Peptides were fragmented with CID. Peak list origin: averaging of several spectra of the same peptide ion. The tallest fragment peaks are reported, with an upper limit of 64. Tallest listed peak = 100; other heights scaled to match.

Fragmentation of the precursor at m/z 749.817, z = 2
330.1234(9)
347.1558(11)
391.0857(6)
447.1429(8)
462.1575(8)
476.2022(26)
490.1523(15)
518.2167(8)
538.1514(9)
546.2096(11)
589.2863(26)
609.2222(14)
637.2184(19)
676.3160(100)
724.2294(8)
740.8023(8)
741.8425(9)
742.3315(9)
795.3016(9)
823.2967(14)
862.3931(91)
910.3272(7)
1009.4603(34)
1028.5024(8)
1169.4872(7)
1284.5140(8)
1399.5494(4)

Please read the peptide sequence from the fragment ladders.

The neutral mass is 1497.619 Da for the 2+ precursor at m/z 749.817.

The y series goes from the C-terminus, and its starting value is water plus a proton (19.018):
y(n) 476.2022: +457.1844 = a stretch of undetermined residues
y(n) 589.2863: +113.0841 = L/I
y(n) 676.3160: +87.0297 = S
y(n) 862.3931: +186.0771 = W
y(n) 1009.4603: +147.0672 = F
y(n) 1169.4872: +160.0269 = possibly C + G (order not shown)
y(n) 1284.5140: +115.0268 = D
y(n) 1399.5494: +115.0354 = D
The whole peptide (MH+) lies 99.08 above the last y ion, matching V

From the N-terminus, the b series, with one proton (1.007) as its origin:
b(n) 330.1234: +329.1161 = a stretch of undetermined residues
b(n) 490.1523: +160.0289 = possibly C + G (order not shown)
b(n) 637.2184: +147.0661 = F
b(n) 823.2967: +186.0783 = W
b(n) 910.3272: +87.0305 = S

These singly charged ions give only part of the sequence: VDD{160.0289}FWSL{457.1844}. I and L are not distinguished.

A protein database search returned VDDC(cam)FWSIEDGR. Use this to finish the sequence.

160.0289 Da is C(cam), whose residues add up to 160.031.
457.1844 Da is EDGR, whose residues add up to 457.192.
Whole peptide: calculated 1497.619 Da, measured 1497.619.

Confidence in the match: 99%
Fragment assignments: 330.12 is b3, 391.09 is internal-DDC(cam), 462.16 is a4, 476.20 is y4, 490.15 is b4, 538.15 is internal-DDC(cam)F, 589.29 is y5, 609.22 is a5, 637.22 is b5, 676.32 is y6, 740.80 is p-H2O²⁺, 795.30 is a6, 823.30 is b6, 862.39 is y7, 910.33 is b7, 1009.46 is y8, 1169.49 is y9, 1284.51 is y10, 1399.55 is y11